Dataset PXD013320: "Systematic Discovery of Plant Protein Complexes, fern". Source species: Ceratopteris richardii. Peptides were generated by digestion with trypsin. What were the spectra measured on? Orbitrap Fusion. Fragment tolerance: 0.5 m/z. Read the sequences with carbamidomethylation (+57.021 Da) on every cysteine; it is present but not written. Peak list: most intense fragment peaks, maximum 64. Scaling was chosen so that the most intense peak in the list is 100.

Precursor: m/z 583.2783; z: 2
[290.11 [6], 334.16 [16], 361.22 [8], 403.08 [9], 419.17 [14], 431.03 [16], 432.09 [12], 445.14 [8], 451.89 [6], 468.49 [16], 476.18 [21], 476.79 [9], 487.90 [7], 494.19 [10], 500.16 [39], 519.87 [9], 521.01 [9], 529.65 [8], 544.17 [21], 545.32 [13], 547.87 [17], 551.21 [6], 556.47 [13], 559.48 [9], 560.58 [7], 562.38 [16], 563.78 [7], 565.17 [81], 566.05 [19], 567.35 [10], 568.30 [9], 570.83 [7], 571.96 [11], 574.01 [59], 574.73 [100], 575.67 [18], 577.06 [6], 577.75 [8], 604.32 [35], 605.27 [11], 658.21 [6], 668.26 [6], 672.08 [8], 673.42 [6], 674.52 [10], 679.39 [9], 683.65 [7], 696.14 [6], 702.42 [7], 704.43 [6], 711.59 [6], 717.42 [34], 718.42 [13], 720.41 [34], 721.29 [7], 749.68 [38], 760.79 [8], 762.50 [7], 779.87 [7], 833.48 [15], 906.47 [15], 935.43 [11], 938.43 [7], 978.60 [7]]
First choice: ETAFLQDADR
Match probability: 0.99
Other candidates: n/a
Mods: none | Backbone bonds with an ion: 6 of 9 | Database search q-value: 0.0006 | Source protein: 50S ribosomal protein L31 (KP509_01G009700, A0A8T2VHZ2) | Protein positions: 75-84 | Species: Ceratopteris richardii | Precursor neutral mass: 1164.542 Da
What each peak is:
y2: 290.11
y3: 361.22
y8++: 468.49
y4: 476.18
b5-H2O: 544.17
b5: 562.38
precursor-H2O++: 574.73
y5: 604.32
y5 iso1: 605.27
b6-NH3: 673.42
y6: 717.42
y6 iso1: 718.42
y8: 935.43